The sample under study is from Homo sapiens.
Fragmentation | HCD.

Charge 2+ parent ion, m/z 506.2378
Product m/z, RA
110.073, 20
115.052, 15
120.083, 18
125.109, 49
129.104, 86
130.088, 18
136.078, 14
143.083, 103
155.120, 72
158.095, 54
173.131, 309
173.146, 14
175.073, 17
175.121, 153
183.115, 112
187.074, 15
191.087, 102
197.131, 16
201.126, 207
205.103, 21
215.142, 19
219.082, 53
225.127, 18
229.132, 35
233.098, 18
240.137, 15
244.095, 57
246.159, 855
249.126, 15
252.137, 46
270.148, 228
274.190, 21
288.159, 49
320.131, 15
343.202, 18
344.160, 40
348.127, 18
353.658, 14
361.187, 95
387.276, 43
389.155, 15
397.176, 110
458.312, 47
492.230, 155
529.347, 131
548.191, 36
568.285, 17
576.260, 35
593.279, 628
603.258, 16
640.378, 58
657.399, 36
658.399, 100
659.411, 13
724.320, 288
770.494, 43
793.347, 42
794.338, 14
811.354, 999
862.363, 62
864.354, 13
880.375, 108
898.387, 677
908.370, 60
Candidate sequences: {"LSSMTMDAR": 0.99}
Modified residues: none
Chemical formula: C39H70N12O15S2
Monoisotopic mass: 1010.4525 Da
Mass error: +8.4 ppm
Share of listed intensity explained: 80%
Backbone bonds with an ion: 8 of 8
Protein match: Phospholipid transfer protein (PLTP, P55058)
Location: 364-372
Taxon: Homo sapiens
Precursor neutral mass: 1010.461 Da
Order taken from the database: none
What each peak is:
158.10  y1-NH3
173.13  a2
175.07  internal-SS
175.12  y1
183.12  b2-H2O
187.07  internal-DA
191.09  internal-SM-CO
201.13  b2
205.10  internal-MT-CO
219.08  internal-SM
229.13  y2-NH3
233.10  internal-MT
246.16  y2
270.15  b3-H2O
288.16  b3
320.13  internal-SMT
344.16  y3-NH3
348.13  internal-TMD
353.66  y6-H2O^2+
361.19  y3
397.18  y7-H2O^2+
492.23  y4
593.28  y5
724.32  y6
793.35  y7-H2O
811.35  y7
880.38  y8-H2O
898.39  y8